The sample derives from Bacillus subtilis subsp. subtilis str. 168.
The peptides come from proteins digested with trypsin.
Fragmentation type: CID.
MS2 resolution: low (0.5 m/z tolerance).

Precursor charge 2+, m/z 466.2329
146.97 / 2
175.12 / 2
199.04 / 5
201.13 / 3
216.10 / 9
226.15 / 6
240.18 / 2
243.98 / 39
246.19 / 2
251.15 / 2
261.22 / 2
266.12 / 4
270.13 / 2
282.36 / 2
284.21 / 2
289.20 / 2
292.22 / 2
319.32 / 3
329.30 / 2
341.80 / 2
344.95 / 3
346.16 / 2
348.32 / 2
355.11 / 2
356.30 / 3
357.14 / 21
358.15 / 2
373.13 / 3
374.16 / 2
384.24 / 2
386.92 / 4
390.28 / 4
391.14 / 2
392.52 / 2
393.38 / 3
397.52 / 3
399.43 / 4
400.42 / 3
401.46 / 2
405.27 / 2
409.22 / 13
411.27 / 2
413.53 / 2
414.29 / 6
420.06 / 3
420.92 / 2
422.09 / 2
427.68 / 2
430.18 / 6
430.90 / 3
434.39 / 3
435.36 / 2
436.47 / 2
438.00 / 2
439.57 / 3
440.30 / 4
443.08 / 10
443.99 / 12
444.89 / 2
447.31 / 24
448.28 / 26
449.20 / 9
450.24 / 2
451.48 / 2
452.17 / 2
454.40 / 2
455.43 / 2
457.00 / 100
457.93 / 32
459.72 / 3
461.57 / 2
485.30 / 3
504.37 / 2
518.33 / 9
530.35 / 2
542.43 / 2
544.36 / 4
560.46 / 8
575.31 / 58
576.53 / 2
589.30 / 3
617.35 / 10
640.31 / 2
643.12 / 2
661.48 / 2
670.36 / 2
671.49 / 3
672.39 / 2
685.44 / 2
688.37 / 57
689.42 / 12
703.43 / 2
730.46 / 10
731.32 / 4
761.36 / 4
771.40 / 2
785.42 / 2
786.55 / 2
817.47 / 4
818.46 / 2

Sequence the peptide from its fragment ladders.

Neutral mass 930.451 Da (precursor m/z 466.2329, 2+).

With water plus a proton (19.018) as the starting point, the y ladder from the C-terminus reads:
y 390.28: +371.26 = an unread stretch
y 447.31: +57.03 = G
y 518.33: +71.02 = A
y 575.31: +56.98 = G
y 688.37: +113.06 = L/I
y 817.47: +129.10 = E
Delta mass, final y ion to intact peptide (MH+): 113.99 = G with the terminal +57.02

b ions in order from the N-terminus, measured from a proton (1.007):
b2 243.98: +242.97 = a gap that may be D + K/Q, or E + N, or G + W, or R + S (this step gives no order)
b3 357.14: +113.16 = L/I
b4 414.29: +57.15 = G
b5 485.30: +71.01 = A

What the steps support is (cam)-GELGAG[371.26 Da]; they leave the rest open. L is written for L/I.

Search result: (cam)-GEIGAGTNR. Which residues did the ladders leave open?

The gap of 371.26 is TNR, calculated 371.192.
Whole peptide: calculated 930.452 Da, measured 930.451.

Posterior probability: 85%
Fragment annotation: 457.00 p-H2O++, 575.31 y6, 688.37 y7, 243.98 b2, 447.31 y4, 357.14 b3, 409.22 y8++, 689.42 y7 isotope, 216.10 a2, 518.33 y5, 430.18 y4-NH3, 414.29 b4, 226.15 b2-H2O, 390.28 y3, 817.47 y8, 485.30 b5, 818.46 y8 isotope, 358.15 b3 isotope